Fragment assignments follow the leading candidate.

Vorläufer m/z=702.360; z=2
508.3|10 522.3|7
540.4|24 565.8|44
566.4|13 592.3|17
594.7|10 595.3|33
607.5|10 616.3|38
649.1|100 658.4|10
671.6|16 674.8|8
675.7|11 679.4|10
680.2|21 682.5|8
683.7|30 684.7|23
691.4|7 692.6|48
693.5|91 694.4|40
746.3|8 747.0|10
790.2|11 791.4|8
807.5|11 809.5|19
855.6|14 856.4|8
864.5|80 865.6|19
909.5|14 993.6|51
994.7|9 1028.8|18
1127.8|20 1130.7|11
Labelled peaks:
* 508.3 = y3 +FWR
* 595.3 = y4 +S
* 807.5 = y6 +IV
* 864.5 = y7 +G
* 993.6 = y8 +E
* 1130.7 = y9 +H
* 565.8 = y9^2
* 616.3 = y10^2 +T
* 540.4 = b5
* 809.5 = b8 +GIV
* 522.3 = b5-H2O
* 682.5 = a7
* 693.5 = prec-H2O^2
* 865.6 = y7 13C
* 994.7 = y8 13C
Assignment: TATHEGIVSFWR (confidence 99%)
Mods: none
Formula: C64H94N18O18
Explained intensity: 48%
Protein match: ADP,ATP carrier protein 1 (AAC1, P04710)
Location: 67-78
Species: Saccharomyces cerevisiae
Order not shown by the fragments: T1-A2, I7-V8, F10-R12

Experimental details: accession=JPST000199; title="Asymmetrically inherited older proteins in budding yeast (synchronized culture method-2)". Taxonomy: Saccharomyces cerevisiae. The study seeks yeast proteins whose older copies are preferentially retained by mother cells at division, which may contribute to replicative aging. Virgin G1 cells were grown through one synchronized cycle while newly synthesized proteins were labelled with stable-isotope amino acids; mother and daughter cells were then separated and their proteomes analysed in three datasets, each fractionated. Sample conditions: run type: fraction series; material: mother cells; time: one synchronized cell cycle from virgin G1 cells; fraction: 14. Digestion: trypsin. Tandem mass spectra were obtained on LTQ Orbitrap. Fragment tolerance: 0.5 m/z.